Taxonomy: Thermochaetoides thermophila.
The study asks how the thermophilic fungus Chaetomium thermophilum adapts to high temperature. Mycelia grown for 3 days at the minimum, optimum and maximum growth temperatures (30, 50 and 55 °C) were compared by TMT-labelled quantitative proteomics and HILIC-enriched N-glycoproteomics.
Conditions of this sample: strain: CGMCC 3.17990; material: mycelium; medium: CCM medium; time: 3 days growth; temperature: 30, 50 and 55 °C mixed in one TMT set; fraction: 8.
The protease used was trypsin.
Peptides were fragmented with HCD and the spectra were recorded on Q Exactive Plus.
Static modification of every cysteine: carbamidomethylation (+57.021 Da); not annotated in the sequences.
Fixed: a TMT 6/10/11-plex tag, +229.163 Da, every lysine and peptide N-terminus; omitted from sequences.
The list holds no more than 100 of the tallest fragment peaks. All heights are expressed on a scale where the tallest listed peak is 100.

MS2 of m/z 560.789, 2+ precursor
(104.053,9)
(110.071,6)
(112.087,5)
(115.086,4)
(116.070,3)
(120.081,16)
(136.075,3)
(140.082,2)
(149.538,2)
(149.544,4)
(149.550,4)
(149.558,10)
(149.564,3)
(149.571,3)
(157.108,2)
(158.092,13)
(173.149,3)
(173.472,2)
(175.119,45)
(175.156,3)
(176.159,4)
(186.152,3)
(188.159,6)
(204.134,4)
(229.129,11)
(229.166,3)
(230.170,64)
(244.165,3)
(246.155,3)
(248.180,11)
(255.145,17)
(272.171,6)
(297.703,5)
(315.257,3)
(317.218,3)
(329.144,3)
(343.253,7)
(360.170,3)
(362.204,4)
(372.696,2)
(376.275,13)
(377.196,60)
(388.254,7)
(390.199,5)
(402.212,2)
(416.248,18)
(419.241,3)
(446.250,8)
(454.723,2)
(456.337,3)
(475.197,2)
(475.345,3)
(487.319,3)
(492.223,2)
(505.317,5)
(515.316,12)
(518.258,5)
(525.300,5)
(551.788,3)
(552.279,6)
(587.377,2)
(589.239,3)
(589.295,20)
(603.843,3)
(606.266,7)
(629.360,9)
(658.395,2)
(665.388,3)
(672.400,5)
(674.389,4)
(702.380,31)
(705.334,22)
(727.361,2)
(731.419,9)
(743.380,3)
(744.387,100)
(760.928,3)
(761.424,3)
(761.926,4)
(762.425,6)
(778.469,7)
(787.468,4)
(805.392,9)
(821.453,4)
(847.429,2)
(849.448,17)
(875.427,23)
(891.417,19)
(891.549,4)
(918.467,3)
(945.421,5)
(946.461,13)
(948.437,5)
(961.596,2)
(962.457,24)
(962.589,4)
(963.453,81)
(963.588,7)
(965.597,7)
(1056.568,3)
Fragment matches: 175.119 = y1 +R | 246.155 = y2 +A | 377.196 = y3 +M | 492.223 = y4 +D | 606.266 = y5 +N | 705.334 = y6 +V | 416.248 = b1 +W | 515.316 = b2 +V | 629.360 = b3 +N | 744.387 = b4 +D | 875.427 = b5 +M | 946.461 = b6 +A | 157.108 = y1-H2O | 158.092 = y1-NH3 | 229.129 = y2-NH3 | 360.170 = y3-NH3 | 475.197 = y4-NH3 | 589.239 = y5-NH3 | 727.361 = b4-NH3 | 388.254 = a1 | 487.319 = a2 | 847.429 = a5 | 918.467 = a6 | 551.788 = precursor-H2O^2 | 552.279 = precursor-NH3^2 | 329.144 = int. VND | 104.053 = imm(M) | 112.087 = imm(R-NH3) | 230.170 = tag ion
Leading candidate: WVNDMAR
Match probability: 99%
Modified residues: only the fixed ones
Chemical formula: C46[13C]4H78N13[15N]O13S
Explained intensity: 48%
Bond coverage: 6 of 6
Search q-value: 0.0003
From protein: Trehalose synthase-like protein (CTHT_0019540, G0S338)
Residues: 980-986
Organism: Chaetomium thermophilum
Observed mass: 1119.563 Da
Residues the ladder does not order: none